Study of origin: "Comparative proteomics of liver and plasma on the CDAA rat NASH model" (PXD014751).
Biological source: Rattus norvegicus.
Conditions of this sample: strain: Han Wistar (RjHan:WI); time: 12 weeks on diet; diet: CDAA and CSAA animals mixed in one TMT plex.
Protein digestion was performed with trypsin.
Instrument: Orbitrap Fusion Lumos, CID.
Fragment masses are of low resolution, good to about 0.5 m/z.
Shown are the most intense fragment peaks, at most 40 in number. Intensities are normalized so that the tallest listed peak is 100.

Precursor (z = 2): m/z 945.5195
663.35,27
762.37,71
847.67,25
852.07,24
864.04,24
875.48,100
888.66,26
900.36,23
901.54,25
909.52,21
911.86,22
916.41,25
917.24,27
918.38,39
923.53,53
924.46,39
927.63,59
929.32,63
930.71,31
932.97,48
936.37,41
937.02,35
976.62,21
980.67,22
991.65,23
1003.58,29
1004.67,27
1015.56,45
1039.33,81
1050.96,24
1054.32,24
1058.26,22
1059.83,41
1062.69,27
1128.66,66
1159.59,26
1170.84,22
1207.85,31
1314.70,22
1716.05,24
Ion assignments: 1015.56 = y9+; 1128.66 = y10+ +L; 1314.70 = y12+ +SV; 663.35 = b4+; 762.37 = b5+ +V; 875.48 = b6+ +L; 1716.05 = b14+; 936.37 = p-H2O++
Sequence: [+229.1629]-TNMSVLAPFTPVIDR - likely
Measured neutral mass: 1889.024 Da